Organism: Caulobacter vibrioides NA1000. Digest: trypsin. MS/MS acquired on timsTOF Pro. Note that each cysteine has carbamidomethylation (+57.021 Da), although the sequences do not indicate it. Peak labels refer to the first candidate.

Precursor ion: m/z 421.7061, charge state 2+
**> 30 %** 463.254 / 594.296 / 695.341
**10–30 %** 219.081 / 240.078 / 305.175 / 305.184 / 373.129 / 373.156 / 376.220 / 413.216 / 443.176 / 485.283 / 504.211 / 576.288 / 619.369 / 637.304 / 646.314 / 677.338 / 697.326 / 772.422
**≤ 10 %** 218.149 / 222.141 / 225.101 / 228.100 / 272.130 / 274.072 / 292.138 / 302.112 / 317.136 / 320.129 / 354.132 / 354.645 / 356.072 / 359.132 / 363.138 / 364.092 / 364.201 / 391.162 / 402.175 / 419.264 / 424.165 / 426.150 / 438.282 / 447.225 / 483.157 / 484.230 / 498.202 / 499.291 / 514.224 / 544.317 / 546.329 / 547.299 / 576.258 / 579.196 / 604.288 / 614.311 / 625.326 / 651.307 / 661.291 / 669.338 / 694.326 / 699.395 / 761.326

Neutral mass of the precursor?
The calculation (m/z − 1.00728) × 2 returns 841.398 Da.

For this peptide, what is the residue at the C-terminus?
Lysine, symbol K.

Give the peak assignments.
m/z 218.149: y2
m/z 305.184: y3
m/z 320.129: internal TMS
m/z 376.220: y4
m/z 463.254: y5
m/z 576.288: y6-H2O
m/z 594.296: y6
m/z 677.338: y7-H2O
m/z 695.341: y7

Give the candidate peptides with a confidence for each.
FTMSASAK (prob. 99%)